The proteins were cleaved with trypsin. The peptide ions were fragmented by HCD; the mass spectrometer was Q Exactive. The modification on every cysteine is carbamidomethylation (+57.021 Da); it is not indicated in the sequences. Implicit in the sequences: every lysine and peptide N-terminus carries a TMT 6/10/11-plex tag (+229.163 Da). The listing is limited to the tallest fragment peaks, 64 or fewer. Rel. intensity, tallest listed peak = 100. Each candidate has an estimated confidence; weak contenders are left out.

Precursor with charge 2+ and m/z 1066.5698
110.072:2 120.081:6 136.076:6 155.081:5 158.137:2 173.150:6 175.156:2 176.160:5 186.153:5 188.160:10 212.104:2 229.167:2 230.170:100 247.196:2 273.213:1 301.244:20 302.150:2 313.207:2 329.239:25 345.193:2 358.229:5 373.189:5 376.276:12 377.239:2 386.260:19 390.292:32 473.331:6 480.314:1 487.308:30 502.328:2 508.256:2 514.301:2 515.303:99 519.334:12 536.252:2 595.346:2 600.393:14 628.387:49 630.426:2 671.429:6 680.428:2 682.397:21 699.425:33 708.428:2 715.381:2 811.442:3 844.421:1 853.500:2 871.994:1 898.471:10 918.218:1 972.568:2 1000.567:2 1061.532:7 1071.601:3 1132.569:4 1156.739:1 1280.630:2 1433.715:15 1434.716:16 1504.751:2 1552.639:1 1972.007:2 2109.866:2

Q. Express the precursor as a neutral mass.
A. Evaluating 2 × (m/z − 1.00728) gives 2131.125 Da.

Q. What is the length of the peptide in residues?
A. A total of 15 residues.

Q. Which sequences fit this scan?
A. VGEIAPGFAYSEYE(me)K (90%)

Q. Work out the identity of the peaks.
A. 230.170: tag ion | 515.303: b3 | 628.387: b4 | 699.425: b5 | 487.308: a3 | 329.239: b1 | 682.397: y3 | 301.244: a1 | 386.260: b2 | 1434.716: y10 isotope | 1433.715: y10 | 600.393: a4 | 376.276: y1 | 519.334: y2 | 898.471: y5 | 1061.532: y6 | 136.076: imm. Y | 120.081: imm. F | 671.429: a5 | 155.081: int. PG | 373.189: int. APGF | 1132.569: y7 | 811.442: y4 | 1071.601: b9 | 1504.751: y11 | 302.150: int. PGF | 853.500: b7 | 536.252: int. PGFAY | 972.568: a8 | 1000.567: b8

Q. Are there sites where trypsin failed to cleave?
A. No site was missed.

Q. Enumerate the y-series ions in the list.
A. y1, y2, y3, y4, y5, y6, y7, y10 and y11.